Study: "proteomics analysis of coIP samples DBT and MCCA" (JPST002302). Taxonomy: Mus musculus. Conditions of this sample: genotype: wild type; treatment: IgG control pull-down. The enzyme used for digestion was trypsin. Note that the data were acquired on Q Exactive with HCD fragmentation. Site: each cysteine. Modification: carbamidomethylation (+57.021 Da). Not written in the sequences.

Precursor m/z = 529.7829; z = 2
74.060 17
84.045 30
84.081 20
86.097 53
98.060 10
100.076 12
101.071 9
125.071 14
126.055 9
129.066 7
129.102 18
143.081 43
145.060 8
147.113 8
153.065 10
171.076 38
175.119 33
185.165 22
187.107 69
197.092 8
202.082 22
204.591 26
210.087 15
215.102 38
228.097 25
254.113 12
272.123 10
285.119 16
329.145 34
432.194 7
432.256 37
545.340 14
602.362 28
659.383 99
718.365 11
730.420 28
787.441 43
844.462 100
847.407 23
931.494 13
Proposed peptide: [Delta:H(2)C(2)]-TSGGAGGLGSLR
Match confidence: probable
Calculated mass: 1057.5516 Da; Intensity explained: 67%; Organism: Mus musculus; Precursor neutral mass: 1057.551 Da; Order not shown by the fragments: G9-L11
Annotation: 844.462 is y(10); 659.383 is y(7); 187.107 is a(2); 86.097 is L/I immonium; 787.441 is y(9); 215.102 is b(2); 432.256 is y(4); 329.145 is b(4); 175.119 is y(1); 730.420 is y(8); 602.362 is y(6); 202.082 is internal SGG; 74.060 is T immonium; 545.340 is y(5); 931.494 is y(11); 100.076 is a(1); 254.113 is b(3)-H2O; 272.123 is b(3); 101.071 is internal GA-CO; 197.092 is b(2)-H2O; 145.060 is internal SG; 129.066 is internal GA